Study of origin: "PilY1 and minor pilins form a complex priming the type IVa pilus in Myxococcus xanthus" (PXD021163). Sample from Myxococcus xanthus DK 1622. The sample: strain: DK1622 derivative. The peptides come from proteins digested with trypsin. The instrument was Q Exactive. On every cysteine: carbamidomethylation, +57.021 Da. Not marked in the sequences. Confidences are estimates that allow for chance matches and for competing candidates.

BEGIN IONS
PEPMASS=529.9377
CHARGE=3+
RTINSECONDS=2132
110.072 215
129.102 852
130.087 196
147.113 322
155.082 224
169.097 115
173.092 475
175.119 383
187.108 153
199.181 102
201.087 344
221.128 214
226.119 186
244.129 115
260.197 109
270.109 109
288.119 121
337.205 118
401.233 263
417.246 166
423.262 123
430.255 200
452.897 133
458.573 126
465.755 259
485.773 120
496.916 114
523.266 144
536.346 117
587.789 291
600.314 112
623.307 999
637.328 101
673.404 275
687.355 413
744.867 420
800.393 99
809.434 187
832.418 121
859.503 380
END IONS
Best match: VDKAEDELRDLER - high, 99%
Chemical formula: C65H110N20O26
Calculated mass: 1586.7900 Da
Precursor mass error: +0.8 ppm
Explained intensity: 39%
Backbone bonds with an ion: 9 of 12
Order not fixed by the main ion series: L8-D10, L11-E12
Assignments: y1+ at 175.119, y3+ at 417.246, y6++ at 401.233, y7++ at 465.755, y8++ at 523.266, y9++ at 587.789, y10++ at 623.307, y11++ at 687.355, y11+++ at 458.573, y12++ at 744.867, y12+++ at 496.916, a2+ at 187.108
Probable co-eluting peptide: AESVHLYLK, 2+, precursor 530.30. Ions: y1+ at 147.113, b2+ at 201.087, y2+ at 260.197, b3+ at 288.119, y3+ at 423.262, y4+ at 536.346, b6+ at 637.328, y5+ at 673.404, b7+ at 800.393, y7+ at 859.503